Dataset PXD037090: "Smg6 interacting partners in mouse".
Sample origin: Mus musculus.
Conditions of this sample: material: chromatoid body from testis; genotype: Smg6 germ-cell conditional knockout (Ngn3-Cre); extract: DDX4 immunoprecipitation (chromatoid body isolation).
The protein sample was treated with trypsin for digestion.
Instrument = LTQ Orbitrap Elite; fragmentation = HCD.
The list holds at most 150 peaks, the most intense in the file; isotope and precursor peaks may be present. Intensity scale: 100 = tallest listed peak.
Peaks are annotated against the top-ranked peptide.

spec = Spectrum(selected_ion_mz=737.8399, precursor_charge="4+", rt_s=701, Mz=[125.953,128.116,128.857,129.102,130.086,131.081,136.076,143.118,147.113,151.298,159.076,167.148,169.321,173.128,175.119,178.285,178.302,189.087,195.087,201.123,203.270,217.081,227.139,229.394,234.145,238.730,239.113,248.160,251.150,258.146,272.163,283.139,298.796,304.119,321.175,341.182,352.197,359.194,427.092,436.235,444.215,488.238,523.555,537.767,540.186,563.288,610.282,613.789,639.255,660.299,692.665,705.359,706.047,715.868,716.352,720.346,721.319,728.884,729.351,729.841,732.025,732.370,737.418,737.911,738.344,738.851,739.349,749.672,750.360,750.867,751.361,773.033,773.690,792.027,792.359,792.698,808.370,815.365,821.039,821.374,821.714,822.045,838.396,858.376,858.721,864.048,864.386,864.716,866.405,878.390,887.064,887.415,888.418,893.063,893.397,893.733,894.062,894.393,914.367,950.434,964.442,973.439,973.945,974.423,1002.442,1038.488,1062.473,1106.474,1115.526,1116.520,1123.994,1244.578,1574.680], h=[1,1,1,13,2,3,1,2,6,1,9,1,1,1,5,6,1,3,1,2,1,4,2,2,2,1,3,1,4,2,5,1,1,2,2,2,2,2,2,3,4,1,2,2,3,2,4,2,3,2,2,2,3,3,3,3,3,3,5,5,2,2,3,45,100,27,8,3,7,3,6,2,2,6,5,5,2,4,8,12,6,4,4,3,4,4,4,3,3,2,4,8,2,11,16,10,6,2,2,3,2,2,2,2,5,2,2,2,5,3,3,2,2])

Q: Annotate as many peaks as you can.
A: 147.11 (y1 +K), 248.16 (y2 +T), 436.24 (y4 +ST), 283.14 (y5++ +E), 750.36 (y7 +GQ), 887.42 (y8 +H), 444.22 (y8++), 1002.44 (y9 +D), 1115.53 (y10 +L), 808.37 (y15++), 973.44 (y18++ +SQD), 773.03 (y22+++), 792.03 (y23+++ +G), 821.04 (y24+++ +S), 864.05 (y25+++ +E), 893.06 (y26+++ +S), 159.08 (b2 +TG), 272.16 (b3 +L), 359.19 (b4 +S), 488.24 (b5 +E), 129.10 (y1-H2O), 130.09 (y1-NH3), 613.79 (y11-NH3++), 964.44 (y18-H2O++), 341.18 (b4-H2O), 1574.68 (b17-H2O), 131.08 (a2), 258.15 (int. GLS), 751.36 (y7 13C), 792.36 (y23+++ 13C), 792.70 (y23+++ 13C2), 821.37 (y24+++ 13C), 821.71 (y24+++ 13C2), 822.05 (y24+++ 13C3), 864.39 (y25+++ 13C), 864.72 (y25+++ 13C2), 888.42 (y8 13C), 893.40 (y26+++ 13C), 893.73 (y26+++ 13C2), 894.06 (y26+++ 13C3), 973.95 (y18++ 13C), 1116.52 (y10 13C)

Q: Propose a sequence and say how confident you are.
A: TGLSESGAGDKSQDDSGLQLDHGQESTTK (firm, 99%)

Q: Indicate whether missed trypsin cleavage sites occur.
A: 1 skipped, after K11.

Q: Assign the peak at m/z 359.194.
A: You are looking at b4 at m/z 359.194, which corresponds to the first 4 residues (TGLS), charge 1+.